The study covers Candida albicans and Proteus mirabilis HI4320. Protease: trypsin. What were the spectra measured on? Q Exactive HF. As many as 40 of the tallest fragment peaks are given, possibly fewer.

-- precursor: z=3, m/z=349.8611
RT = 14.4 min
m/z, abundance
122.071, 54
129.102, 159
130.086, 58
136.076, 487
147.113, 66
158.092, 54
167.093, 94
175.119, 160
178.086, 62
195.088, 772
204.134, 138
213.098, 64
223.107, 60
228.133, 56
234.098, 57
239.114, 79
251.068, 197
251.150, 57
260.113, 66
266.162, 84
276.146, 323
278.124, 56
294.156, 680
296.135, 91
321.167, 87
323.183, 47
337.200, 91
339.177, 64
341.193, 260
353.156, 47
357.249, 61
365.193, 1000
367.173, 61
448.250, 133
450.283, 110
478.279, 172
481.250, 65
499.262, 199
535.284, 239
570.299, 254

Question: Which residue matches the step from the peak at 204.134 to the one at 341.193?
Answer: Measured gap 137.059 versus residue mass 137.059: a match to histidine (H).

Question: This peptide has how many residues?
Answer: 11 residues.

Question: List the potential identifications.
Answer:
  HGVAIAGTHGK - confident, 99%

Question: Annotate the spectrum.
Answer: 129.102 = y(1)-H2O+, 130.086 = y(1)-NH3+, 147.113 = y(1)+, 167.093 = a(2)+, 195.088 = b(2)+, 204.134 = y(2)+, 228.133 = int GVA, 239.114 = int TH, 266.162 = a(3)+, 276.146 = b(3)-H2O+, 278.124 = int GTH-H2O, 294.156 = b(3)+, 296.135 = int GTH, 323.183 = y(3)-H2O+, 337.200 = a(4)+, 341.193 = y(3)+, 353.156 = int GTHG, 365.193 = b(4)+, 367.173 = int AGTH, 450.283 = a(5)+, 478.279 = b(5)+, 481.250 = y(5)-H2O+, 499.262 = y(5)+, 570.299 = y(6)+

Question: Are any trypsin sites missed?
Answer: No.

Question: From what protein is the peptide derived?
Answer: UDP-N-acetylmuramate--L-alanine ligase (murC, B4F110, Proteus mirabilis), residues 120 to 130.

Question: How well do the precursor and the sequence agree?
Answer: The error is -0.6 ppm, given a calculated m/z of 349.8613.